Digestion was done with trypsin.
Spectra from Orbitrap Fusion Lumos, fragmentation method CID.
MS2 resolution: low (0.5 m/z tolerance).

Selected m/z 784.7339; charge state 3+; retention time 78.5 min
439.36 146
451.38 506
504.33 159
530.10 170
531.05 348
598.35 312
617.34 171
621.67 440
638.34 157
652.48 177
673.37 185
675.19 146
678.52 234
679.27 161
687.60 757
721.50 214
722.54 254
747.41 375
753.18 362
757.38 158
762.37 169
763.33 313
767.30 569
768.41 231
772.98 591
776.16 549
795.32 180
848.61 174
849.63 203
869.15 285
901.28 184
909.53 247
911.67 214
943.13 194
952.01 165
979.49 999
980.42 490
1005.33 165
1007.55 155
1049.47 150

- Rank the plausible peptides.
  [TMTpro]-YAPDDIPNINSTC[Methylthio]FK[TMTpro], 0.99

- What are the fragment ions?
  451.38 y1, 598.35 y2, 652.48 b9^2, 678.52 y9-H2O^2, 687.60 y9^2, 747.41 y3, 753.18 b11^2, 869.15 b13-H2O^2, 943.13 y14^2, 979.49 b6, 980.42 b6 iso1, 1049.47 y6

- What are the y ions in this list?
  y1, y2, y3, y6, y9 and y14.

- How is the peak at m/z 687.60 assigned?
  Ion: y9^2. m/z: 687.60. Corresponds to the last 9 residues (PNINSTCFK), charge 2+.